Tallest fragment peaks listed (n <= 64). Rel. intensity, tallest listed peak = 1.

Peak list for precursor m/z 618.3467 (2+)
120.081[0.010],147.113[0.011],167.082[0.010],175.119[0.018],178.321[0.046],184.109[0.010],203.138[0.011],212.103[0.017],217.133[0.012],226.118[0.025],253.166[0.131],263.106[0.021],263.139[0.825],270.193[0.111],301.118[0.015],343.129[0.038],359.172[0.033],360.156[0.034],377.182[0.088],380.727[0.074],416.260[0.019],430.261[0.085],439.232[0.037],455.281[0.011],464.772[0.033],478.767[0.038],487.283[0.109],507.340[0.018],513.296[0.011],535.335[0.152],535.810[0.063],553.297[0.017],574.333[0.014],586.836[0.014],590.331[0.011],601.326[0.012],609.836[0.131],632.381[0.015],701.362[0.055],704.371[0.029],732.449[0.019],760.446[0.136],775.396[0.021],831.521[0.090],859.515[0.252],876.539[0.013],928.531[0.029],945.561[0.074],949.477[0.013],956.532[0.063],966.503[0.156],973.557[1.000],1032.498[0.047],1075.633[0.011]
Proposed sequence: LRPPAPQVNPF
Estimated confidence: confident, 99%
Other contenders: -
Mods: none | Monoisotopic mass: 1234.6822 Da | Precursor error: -2.7 ppm | Bond coverage: 6 of 10 | Protein's organism: Rhodotorula toruloides | Measured neutral mass: 1234.679 Da
Peak assignments: 263.139 y2, 377.182 y3, 701.362 y6, 966.503 y9, 270.193 b2, 535.335 b5, 760.446 b7, 380.727 b7 2+, 859.515 b8, 430.261 b8 2+, 973.557 b9, 487.283 b9 2+, 535.810 b10 2+, 359.172 y3-H2O, 360.156 y3-NH3, 949.477 y9-NH3, 553.297 y10-NH3 2+, 253.166 b2-NH3, 956.532 b9-NH3, 478.767 b9-NH3 2+, 507.340 a5, 732.449 a7, 831.521 a8, 945.561 a9, 609.836 prec-NH3 2+, 184.109 int NP-CO, 212.103 int NP, 226.118 int PQ, 439.232 int PQVN, 590.331 int PPAPQV, 120.081 Imm-F

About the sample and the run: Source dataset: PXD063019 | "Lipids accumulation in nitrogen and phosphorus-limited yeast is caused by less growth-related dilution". The study's record names Yarrowia lipolytica and Rhodotorula toruloides. The sample: strain: IFO0880; material: cells; method: label-free data-dependent acquisition, Orbitrap Fusion Lumos. The protease here was trypsin. Peptides were fragmented with HCD.